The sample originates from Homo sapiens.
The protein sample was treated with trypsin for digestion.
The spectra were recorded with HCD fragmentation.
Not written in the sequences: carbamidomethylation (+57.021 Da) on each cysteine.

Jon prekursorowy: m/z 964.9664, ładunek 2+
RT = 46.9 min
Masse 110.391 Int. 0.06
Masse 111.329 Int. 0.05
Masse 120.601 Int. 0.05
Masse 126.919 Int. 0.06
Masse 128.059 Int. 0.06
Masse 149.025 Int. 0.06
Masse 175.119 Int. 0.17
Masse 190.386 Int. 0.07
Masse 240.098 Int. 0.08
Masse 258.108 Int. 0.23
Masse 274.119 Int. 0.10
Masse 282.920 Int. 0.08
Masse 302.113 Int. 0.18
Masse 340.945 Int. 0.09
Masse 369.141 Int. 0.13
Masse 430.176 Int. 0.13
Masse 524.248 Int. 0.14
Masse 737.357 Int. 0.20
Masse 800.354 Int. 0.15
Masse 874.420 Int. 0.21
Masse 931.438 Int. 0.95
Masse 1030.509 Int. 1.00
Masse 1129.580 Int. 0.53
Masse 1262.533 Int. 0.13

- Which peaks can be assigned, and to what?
  - 175.119: y1
- 240.098: internal QE-H2O
- 258.108: internal QE
- 274.119: a2
- 302.113: b2
- 430.176: b3
- 524.248: y4
- 737.357: y6
- 800.354: b6
- 874.420: y7
- 931.438: y8
- 1030.509: y9
- 1129.580: y10

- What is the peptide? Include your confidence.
  DWQEQLVVGHNVSFDR
Assignment confidence: 99%
Not ruled out: none

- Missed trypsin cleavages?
  It has none.

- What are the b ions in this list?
  b2, b3 and b6.

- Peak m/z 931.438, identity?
  That's y8 at m/z 931.438, in other words the last 8 residues (GHNVSFDR), charge 1+.